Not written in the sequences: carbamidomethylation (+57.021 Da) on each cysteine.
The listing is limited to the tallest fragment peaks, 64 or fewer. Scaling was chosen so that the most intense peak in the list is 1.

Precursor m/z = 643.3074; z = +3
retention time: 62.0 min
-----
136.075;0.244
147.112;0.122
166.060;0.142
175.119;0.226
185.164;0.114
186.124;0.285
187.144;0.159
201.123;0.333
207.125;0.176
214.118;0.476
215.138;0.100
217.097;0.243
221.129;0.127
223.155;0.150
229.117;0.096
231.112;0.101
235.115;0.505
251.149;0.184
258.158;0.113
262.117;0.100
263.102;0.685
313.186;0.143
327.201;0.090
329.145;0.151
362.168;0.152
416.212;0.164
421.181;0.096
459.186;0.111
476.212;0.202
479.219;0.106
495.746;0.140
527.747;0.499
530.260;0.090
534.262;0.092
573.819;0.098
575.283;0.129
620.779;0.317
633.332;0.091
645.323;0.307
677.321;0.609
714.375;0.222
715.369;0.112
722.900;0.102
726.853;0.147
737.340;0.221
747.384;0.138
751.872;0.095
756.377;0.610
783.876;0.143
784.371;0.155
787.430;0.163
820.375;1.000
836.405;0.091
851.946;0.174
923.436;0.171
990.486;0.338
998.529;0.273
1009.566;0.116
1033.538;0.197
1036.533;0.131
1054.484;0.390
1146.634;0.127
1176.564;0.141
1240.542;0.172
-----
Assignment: FDVNVIGEPHPTM[+15.9949]NWR
Confidence: confident
Chemical formula: C86H126N24O25S
Calculated monoisotopic mass: 1926.9047 Da
Share of listed intensity explained: 51%
Peak identities:
  175.119 y1
  820.375 y6
  479.219 y7(2+)
  1054.484 y8
  527.747 y8(2+)
  1240.542 y10
  620.779 y10(2+)
  677.321 y11(2+)
  726.853 y12(2+)
  783.876 y13(2+)
  263.102 b2
  362.168 b3
  476.212 b4
  575.283 b5
  784.371 b14(2+)
  756.377 y6-CH4SO
  990.486 y8-CH4SO
  495.746 y8-CH4SO(2+)
  645.323 y11-CH4SO(2+)
  751.872 y13-CH4SO(2+)
  459.186 b4-NH3
  313.186 int. VNV
  327.201 int. NVI
  329.145 int. DVN
  421.181 int. GEPH

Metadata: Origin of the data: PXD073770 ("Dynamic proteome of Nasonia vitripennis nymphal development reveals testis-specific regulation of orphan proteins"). In terms of species, the sample is from Nasonia vitripennis. The proteins underwent trypsin digestion. Data were collected on Q Exactive HF.